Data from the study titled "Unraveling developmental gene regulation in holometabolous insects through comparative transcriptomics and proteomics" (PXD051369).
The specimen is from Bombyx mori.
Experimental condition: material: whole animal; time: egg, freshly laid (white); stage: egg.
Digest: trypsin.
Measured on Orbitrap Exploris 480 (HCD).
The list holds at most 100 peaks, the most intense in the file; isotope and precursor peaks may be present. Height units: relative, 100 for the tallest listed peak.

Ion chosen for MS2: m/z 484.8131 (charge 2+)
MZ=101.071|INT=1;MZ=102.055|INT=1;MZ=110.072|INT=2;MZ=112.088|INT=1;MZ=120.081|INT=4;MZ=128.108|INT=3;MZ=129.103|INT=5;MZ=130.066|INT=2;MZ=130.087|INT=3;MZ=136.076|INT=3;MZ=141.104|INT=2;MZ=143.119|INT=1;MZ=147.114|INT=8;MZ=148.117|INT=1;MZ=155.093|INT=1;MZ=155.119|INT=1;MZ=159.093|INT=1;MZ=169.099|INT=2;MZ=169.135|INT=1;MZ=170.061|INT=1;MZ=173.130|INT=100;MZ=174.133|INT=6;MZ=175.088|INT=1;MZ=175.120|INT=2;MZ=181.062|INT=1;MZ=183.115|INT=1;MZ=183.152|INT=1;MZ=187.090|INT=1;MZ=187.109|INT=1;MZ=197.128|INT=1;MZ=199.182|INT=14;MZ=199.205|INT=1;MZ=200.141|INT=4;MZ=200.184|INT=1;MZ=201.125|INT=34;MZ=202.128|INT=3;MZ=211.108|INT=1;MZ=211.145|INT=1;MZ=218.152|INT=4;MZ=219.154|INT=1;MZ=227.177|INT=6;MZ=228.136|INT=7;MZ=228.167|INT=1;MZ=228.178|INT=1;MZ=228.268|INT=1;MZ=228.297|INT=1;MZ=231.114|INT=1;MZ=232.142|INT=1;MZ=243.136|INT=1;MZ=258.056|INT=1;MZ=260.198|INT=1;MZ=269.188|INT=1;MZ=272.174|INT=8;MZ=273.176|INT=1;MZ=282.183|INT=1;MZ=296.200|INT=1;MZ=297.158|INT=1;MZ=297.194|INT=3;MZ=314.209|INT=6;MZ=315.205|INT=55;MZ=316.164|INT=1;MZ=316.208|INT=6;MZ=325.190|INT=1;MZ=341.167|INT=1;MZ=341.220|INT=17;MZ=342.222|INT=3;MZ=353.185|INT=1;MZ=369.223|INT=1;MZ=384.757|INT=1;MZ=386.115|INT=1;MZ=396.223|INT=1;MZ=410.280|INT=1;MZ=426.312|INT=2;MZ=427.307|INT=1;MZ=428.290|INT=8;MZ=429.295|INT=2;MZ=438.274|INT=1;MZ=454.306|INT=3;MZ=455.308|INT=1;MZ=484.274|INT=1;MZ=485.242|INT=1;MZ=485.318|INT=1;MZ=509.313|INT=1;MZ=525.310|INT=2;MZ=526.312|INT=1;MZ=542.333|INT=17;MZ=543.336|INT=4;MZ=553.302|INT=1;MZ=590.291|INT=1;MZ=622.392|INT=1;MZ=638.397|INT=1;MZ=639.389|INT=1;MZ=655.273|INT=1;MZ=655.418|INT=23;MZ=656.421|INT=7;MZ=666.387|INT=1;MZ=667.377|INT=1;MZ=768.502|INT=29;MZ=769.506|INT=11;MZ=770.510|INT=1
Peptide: SLLINLPAK, 99%
Modified residues: none | Chemical formula: C45H81N11O12 | Calculated mass: 967.6066 Da | Precursor mass error: +5.2 ppm | Share of listed intensity explained: 88% | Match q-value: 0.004 | Organism: Bombyx mori | Measured neutral mass: 967.612 Da | Order not fixed by the main ion series: S1-L2
Peak assignments: y1-H2O (129.103); y1-NH3 (130.087); PA-CO internal (141.104); y1 (147.114); y1 M+1 (148.117); PA internal (169.099); a2 (173.130); a2 M+1 (174.133); b2-H2O (183.115); LP-CO internal (183.152); LL-CO internal (199.182); y2-H2O (200.141); LL-CO internal M+1 (200.184); b2 (201.125); b2 M+1 (202.128); LP internal (211.145); y2 (218.152); y2 M+1 (219.154); LL internal (227.177); IN internal (228.136); LL internal M+1 (228.178); LPA internal (282.183); b3-H2O (296.200); y3-H2O (297.194); b3 (314.209); y3 (315.205); y3 M+1 (316.208); NLP internal (325.190); LIN internal (341.220); LIN internal M+1 (342.222); y7++ (384.757); NLPA internal (396.223); y4-H2O (410.280); y4 (428.290); y4 M+1 (429.295); INLP internal (438.274); LLIN internal (454.306); LLIN internal M+1 (455.308); y5-NH3 (525.310); y5-NH3 M+1 (526.312); y5 (542.333); y5 M+1 (543.336); y6-NH3 (638.397); y6 (655.418); y6 M+1 (656.421); y7 (768.502); y7 M+1 (769.506); y7 M+2 (770.510)